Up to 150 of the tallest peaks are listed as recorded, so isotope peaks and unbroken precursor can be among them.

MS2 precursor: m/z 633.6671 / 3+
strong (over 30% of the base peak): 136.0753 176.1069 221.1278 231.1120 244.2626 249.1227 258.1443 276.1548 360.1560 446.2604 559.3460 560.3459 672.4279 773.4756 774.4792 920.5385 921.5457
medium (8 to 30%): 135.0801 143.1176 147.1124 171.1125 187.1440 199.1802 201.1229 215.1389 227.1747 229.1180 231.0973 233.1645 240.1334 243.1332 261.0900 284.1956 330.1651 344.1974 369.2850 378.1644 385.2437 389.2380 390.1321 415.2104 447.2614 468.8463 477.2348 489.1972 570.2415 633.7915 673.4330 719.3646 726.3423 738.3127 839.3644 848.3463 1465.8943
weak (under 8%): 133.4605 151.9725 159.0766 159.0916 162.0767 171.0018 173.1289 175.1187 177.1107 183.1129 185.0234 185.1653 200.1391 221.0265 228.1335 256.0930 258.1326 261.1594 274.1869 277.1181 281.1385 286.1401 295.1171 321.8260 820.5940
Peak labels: 147.1124 y1, 276.1548 y2, 389.2380 y3, 446.2604 y4, 559.3460 y5, 672.4279 y6, 773.4756 y7, 920.5385 y8, 249.1227 b2, 378.1644 b3, 477.2348 b4, 258.1443 y2-H2O, 231.1120 b2-H2O, 360.1560 b3-H2O, 848.3463 b7-H2O, 221.1278 a2, 143.1176 internal-LG-CO, 171.1125 internal-LG, 187.1440 internal-TL-CO, 199.1802 internal-LL-CO, 201.1229 internal-EV-CO, 215.1389 internal-TL, 227.1747 internal-LL, 229.1180 internal-EV, 231.0973 internal-TE, 233.1645 internal-LF-CO, 243.1332 internal-EL, 261.0900 internal-ME, 261.1594 internal-LF, 284.1956 internal-LLG, 330.1651 internal-TEV, 385.2437 internal-TLLG, 390.1321 internal-MEE, 489.1972 internal-EVME, 447.2614 y4 isotope, 560.3459 y5 isotope, 673.4330 y6 isotope, 774.4792 y7 isotope, 921.5457 y8 isotope
ID: FTEVMEELFTLLGIEK
Estimated confidence: firm, 99%
Modifications: none
Chemical formula: C88H139N17O27S
Theoretical neutral mass: 1897.9747 Da
Intensity explained: 72%
Protein match: Arginine--tRNA ligase (argS, B5Y8A2)
Residues: 507-522
Taxon: Coprothermobacter proteolyticus
Order not shown by the fragments: F1-T2, M5-L8

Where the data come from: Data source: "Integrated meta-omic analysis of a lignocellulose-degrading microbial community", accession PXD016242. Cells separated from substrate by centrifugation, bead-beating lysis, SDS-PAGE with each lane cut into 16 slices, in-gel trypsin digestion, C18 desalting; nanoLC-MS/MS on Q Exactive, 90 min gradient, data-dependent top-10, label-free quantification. Sample details: organism: SEM1b microbial consortium (Ruminiclostridium thermocellum, Coprothermobacter proteolyticus, Methanothermobacter thermautotrophicus and others); material: cells from culture; medium: spruce cellulose medium; time: 18 h. Digest: trypsin. Precursors were fragmented using HCD; instrument: Q Exactive.